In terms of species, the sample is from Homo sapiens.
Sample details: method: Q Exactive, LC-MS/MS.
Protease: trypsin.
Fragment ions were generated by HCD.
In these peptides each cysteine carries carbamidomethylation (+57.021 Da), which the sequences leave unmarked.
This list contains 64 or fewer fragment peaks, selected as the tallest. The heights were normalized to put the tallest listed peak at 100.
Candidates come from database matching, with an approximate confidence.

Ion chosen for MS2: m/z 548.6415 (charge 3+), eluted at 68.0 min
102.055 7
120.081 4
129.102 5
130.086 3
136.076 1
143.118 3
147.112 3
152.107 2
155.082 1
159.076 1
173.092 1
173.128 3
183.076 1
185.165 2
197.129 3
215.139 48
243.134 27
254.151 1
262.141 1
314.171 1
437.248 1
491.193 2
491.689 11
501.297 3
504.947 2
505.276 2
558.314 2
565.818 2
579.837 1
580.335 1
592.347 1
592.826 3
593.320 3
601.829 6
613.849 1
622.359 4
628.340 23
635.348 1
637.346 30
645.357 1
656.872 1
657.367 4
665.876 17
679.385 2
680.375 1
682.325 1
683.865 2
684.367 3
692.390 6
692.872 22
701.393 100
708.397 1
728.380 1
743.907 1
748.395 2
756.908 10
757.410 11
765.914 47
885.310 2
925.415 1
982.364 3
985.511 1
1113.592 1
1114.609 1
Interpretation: LEASIENLRRVTDK
Posterior probability: 99%
PTMs: none
Elemental formula: C69H122N22O24
Calculated mass: 1642.9002 Da
Share of listed intensity explained: 66%
Backbone bonds with an ion: 8 of 13
Protein: Ras GTPase-activating-like protein IQGAP2 (IQGAP2, Q13576)
Taxon: Homo sapiens
Labelled peaks: 102.055: imm E, 129.102: y1-H2O, 130.086: y1-NH3, 147.112: y1, 159.076: int(AS), 173.092: y3-H2O 2+, 215.139: a2, 243.134: b2, 262.141: y2, 314.171: b3, 501.297: y8 2+, 565.818: y9 2+, 613.849: y10-NH3 2+, 622.359: y10 2+, 656.872: y11-H2O 2+, 657.367: y11-NH3 2+, 665.876: y11 2+, 692.390: y12-H2O 2+, 701.393: y12 2+, 756.908: y13-H2O 2+, 757.410: y13-H2O 2+ isotope, 765.914: y13 2+, 1113.592: y9-NH3